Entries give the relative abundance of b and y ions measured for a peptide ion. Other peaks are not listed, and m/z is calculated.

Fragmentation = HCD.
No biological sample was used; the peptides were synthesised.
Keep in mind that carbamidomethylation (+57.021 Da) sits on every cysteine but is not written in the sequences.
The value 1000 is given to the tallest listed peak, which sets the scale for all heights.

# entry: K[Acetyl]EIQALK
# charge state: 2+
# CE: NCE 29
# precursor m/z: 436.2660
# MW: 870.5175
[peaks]
147.113, 800 [y1]
260.197, 310 [y2]
300.155, 690 [b2]
331.234, 350 [y3]
413.239, 250 [b3]
459.293, 270 [y4]
541.298, 160 [b4]
572.377, 1000 [y5]
612.335, 330 [b5]
701.419, 750 [y6]

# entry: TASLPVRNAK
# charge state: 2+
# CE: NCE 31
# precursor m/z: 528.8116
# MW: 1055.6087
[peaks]
147.113, 70 [y1]
173.092, 190 [b2]
260.124, 210 [b3]
342.711, 190 [y6^2+]
373.208, 20 [b4]
399.253, 70 [y7^2+]
442.769, 160 [y8^2+]
478.288, 70 [y9^2+]
488.294, 20 [y4]
587.362, 30 [y5]
684.415, 1000 [y6]
797.499, 90 [y7]
839.473, 20 [b8]
884.531, 380 [y8]
910.510, 50 [b9]
955.568, 20 [y9]

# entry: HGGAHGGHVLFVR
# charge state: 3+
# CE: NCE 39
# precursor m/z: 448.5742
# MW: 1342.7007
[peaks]
175.119, 810 [y1]
195.088, 570 [b2]
230.606, 280 [b5^2+]
252.109, 510 [b3]
259.117, 150 [b6^2+]
274.187, 130 [y2]
287.628, 100 [b7^2+]
323.146, 560 [b4]
356.157, 520 [b8^2+]
385.737, 90 [y6^2+]
405.691, 140 [b9^2+]
414.248, 10 [y7^2+]
421.256, 360 [y3]
442.759, 60 [y8^2+]
460.205, 120 [b5]
462.233, 40 [b10^2+]
511.288, 160 [y9^2+]
517.227, 120 [b6]
534.340, 1000 [y4]
546.807, 10 [y10^2+]
574.248, 370 [b7]
603.828, 50 [y12^2+]
633.408, 660 [y5]
711.307, 70 [b8]
770.467, 110 [y6]
827.489, 170 [y7]
884.510, 470 [y8]
1021.569, 20 [y9]

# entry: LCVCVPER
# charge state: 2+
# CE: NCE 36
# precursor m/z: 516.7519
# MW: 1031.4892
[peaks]
175.119, 230 [y1]
274.122, 400 [b2]
304.162, 20 [y2]
373.190, 40 [b3]
401.214, 440 [y3]
460.210, 20 [y7^2+]
500.283, 220 [y4]
660.313, 910 [y5]
759.382, 1000 [y6]
919.412, 280 [y7]

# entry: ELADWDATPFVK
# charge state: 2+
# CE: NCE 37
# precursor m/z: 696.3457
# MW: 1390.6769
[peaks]
147.113, 170 [y1]
243.134, 260 [b2]
246.181, 320 [y2]
314.171, 30 [b3]
389.211, 10 [y7^2+]
393.250, 90 [y3]
429.198, 30 [b4]
490.302, 1000 [y4]
591.350, 100 [y5]
662.387, 160 [y6]
777.414, 240 [y7]
963.493, 120 [y8]
1078.520, 70 [y9]
1149.557, 80 [y10]